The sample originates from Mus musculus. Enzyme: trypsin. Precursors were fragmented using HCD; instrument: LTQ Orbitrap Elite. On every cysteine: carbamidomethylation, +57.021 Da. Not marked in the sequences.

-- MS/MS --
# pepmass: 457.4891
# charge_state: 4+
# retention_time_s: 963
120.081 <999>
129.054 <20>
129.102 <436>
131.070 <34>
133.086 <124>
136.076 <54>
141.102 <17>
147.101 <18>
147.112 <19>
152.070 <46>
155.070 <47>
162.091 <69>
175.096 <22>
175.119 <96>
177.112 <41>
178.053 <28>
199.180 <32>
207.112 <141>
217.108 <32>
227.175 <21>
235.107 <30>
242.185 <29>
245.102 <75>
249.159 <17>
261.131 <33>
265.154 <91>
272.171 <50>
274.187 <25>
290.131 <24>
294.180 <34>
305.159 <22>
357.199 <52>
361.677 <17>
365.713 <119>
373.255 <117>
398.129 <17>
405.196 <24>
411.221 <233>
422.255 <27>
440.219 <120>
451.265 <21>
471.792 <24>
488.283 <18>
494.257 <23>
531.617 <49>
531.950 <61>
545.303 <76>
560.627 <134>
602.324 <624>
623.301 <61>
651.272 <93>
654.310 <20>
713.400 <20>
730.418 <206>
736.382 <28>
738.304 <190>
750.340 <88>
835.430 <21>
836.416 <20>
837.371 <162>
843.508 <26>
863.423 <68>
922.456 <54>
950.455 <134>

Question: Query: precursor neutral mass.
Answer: 1825.927 Da, which is the difference m/z − 1.00728 multiplied by 4.

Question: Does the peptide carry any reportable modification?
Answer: None.

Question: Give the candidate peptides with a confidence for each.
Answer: FSSYREDVLKGGDVVR
Est. probability: 99%

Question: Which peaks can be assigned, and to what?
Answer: 120.081 F immonium | 136.076 Y immonium | 175.119 y1 | 207.112 a2 | 235.107 b2 | 242.185 internal LK | 274.187 y2 | 357.199 y7-NH3^2+ | 365.713 y7^2+ | 373.255 y3 | 422.255 y8^2+ | 471.792 y9^2+ | 488.283 y4 | 531.617 y14^3+ | 531.950 y14^3+ 13C | 545.303 y5 | 560.627 y15^3+ | 602.324 y6 | 730.418 y7 | 843.508 y8

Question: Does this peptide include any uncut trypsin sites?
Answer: Count: 2. Location: after R5 and K10.

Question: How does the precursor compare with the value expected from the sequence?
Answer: The mass error is -2.7 ppm, as the calculated m/z is 457.4903.

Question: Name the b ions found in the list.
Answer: b2.